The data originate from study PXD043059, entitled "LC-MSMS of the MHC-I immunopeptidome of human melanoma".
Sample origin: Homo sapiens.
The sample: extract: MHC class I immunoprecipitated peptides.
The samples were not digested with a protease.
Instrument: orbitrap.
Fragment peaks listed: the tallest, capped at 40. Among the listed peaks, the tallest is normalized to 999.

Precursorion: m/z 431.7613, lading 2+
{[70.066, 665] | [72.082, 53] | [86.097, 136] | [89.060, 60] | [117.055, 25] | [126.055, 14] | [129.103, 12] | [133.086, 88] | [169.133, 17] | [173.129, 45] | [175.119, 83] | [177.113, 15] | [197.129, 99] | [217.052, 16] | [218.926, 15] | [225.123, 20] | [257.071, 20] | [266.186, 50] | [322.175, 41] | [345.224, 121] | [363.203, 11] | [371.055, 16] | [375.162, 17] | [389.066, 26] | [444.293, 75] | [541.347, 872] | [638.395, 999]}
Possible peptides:
  [Gln->pyro-Glu]-QLPPVAVR, probability 0.99
Mass error: +0.9 ppm
Share of listed intensity explained: 88%
Bonds covered: 5 of 7
From protein: Protein-L-isoaspartate O-methyltransferase domain-containing protein 2 (PCMTD2, Q9NV79)
Protein positions: 234-241
Protein's organism: Homo sapiens
Marked peaks:
imm P	70.066
imm V	72.082
imm L/I	86.097
y1	175.119
a2	197.129
b2	225.123
b3	322.175
y3	345.224
y4	444.293
y5	541.347
y6	638.395